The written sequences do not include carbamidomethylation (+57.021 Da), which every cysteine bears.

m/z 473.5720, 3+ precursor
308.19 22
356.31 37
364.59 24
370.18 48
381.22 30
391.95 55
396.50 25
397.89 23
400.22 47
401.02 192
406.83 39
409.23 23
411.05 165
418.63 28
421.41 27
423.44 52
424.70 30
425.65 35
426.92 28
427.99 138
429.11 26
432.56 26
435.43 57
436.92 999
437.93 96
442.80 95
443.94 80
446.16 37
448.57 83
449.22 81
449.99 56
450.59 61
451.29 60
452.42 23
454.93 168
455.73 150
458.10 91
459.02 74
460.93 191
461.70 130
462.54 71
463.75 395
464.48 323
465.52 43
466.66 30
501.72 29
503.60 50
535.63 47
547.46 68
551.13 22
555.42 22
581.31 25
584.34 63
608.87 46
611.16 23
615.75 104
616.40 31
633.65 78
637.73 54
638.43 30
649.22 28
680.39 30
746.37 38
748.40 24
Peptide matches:
  GMHYLHMEAPVK[+6.0201]: fairly high
Formula: C57[13C]6H97N17O16S2
Mass error: -0.0 ppm
Explained intensity: 9%
Neutral mass: 1417.694 Da
Peak assignments: y6 at 680.39; y10++ at 615.75; y10+++ at 411.05; y11+++ at 454.93

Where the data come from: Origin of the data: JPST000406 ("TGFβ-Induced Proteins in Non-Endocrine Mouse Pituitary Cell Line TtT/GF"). Biological source: Mus musculus. The sample: strain: TtT/GF; material: cultured cells; silac mix: vehicle (light) and TGFβ (heavy); fraction: fraction 16. Proteins were proteolysed with trypsin. Data were collected on LTQ Orbitrap. MS2 resolution: low (0.5 m/z tolerance).